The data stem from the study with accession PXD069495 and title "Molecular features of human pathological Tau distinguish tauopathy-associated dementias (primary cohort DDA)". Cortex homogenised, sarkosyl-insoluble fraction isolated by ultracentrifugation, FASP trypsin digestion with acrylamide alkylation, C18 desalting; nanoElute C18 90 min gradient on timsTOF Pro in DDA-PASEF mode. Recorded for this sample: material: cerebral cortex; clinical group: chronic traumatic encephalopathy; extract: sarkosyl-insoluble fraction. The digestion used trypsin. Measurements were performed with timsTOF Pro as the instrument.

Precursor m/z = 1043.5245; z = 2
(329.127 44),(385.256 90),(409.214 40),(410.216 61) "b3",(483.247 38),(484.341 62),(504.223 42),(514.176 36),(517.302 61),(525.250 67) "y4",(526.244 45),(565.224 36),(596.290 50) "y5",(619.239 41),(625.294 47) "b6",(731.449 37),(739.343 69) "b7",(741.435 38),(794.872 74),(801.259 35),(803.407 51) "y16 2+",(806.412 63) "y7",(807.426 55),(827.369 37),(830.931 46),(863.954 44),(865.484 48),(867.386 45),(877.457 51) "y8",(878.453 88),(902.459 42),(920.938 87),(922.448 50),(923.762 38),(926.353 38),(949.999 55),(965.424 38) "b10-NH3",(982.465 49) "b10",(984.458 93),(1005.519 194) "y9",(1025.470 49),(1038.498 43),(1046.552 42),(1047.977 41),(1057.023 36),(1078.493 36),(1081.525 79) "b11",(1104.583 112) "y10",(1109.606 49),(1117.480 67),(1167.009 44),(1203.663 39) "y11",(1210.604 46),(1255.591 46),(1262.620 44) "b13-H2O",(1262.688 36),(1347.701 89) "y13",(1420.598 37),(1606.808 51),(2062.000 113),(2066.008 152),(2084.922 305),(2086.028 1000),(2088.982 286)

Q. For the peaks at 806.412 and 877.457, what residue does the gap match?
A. The gap comes to 71.045. The residue that fits is alanine (A), residue mass 71.037.

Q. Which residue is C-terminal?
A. Lysine, i.e. K.

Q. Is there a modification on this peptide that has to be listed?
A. Yes, it carries propionamide on C18.

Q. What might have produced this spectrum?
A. FVYAGSNSGVVQAPLAFC(+71.04)GK (prob. 99%)

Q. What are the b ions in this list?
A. b3, b6, b7, b10 and b11.

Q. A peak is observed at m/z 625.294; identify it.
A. The ion at m/z 625.294 is b6, corresponding to the first 6 residues (FVYAGS), charge 1+.